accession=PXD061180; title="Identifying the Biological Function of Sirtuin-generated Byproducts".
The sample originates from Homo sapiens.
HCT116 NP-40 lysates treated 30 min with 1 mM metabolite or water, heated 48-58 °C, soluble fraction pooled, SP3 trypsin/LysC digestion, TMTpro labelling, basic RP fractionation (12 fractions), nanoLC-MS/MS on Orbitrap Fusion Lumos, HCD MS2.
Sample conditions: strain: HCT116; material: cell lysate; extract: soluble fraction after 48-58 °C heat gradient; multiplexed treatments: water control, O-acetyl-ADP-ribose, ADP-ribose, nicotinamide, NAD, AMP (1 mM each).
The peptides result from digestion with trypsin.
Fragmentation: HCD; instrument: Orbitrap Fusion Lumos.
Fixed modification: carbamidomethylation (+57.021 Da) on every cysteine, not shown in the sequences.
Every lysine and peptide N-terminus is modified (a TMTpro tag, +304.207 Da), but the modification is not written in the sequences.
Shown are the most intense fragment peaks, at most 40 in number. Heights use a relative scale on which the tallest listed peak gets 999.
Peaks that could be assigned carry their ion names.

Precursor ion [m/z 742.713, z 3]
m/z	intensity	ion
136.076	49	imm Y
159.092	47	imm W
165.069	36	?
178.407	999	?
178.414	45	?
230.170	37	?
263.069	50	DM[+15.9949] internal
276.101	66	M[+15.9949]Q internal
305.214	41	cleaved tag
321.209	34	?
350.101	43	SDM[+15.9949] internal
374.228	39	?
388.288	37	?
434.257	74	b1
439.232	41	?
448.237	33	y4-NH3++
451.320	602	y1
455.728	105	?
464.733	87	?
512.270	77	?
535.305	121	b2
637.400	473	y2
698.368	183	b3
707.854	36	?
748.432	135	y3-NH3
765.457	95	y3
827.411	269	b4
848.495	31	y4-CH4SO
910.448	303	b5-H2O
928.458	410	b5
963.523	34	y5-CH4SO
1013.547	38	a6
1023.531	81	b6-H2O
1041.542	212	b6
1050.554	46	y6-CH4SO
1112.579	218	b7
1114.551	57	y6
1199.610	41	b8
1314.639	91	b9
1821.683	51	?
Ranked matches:
  ETYETLASDM[+15.9949]QWK, 99%
Mods: oxidation on M10
Molecular formula: C86[13C]14H154N18[15N]4O32S
Calculated mass: 2225.1171 Da
Backbone bonds with an ion: 12 of 12
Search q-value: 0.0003
Protein match: Serine/threonine-protein phosphatase 4 regulatory subunit 1 (PPP4R1, Q8TF05)
Species: Homo sapiens
Residues the ladder does not order: none